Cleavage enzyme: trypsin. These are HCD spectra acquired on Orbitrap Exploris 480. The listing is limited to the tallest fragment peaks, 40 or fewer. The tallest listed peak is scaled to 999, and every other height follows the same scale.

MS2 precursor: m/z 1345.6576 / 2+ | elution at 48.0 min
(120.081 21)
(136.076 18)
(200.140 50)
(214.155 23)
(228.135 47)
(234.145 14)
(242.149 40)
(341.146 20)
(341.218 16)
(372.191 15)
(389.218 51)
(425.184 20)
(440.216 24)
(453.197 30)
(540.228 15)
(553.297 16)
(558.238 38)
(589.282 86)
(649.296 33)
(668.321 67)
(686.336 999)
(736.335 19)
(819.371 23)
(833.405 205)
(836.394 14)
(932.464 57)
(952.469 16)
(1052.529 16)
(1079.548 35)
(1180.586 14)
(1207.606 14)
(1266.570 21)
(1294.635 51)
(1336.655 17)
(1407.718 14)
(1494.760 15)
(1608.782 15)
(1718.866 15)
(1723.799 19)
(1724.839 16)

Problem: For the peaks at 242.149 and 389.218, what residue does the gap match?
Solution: The gap is 147.069, which matches phenylalanine (F), residue mass 147.068.

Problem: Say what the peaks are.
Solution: 234.145 -> y2, 589.282 -> y5, 686.336 -> y6, 833.405 -> y7, 932.464 -> y8, 1079.548 -> y9, 1207.606 -> y10, 1294.635 -> y11, 1407.718 -> y12, 1494.760 -> y13, 1608.782 -> y14, 1723.799 -> y15, 242.149 -> b2, 389.218 -> b3, 668.321 -> y6-H2O, 372.191 -> b3-NH3, 649.296 -> b5-NH3, 736.335 -> b6-NH3, 836.394 -> b7-H2O, 1266.570 -> b11-NH3, 214.155 -> a2, 1336.655 -> parent-H2O++, 425.184 -> internal-FYN, 453.197 -> internal-PPEE, 540.228 -> internal-PPEES, 120.081 -> Imm-F, 136.076 -> Imm-Y

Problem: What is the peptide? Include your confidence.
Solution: QLFYNSTLDNSISQFVFPPEESK (99%)

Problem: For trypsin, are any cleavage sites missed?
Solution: No site was missed.

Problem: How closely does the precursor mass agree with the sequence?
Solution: Against the calculated m/z of 1345.6529, the error is +3.5 ppm.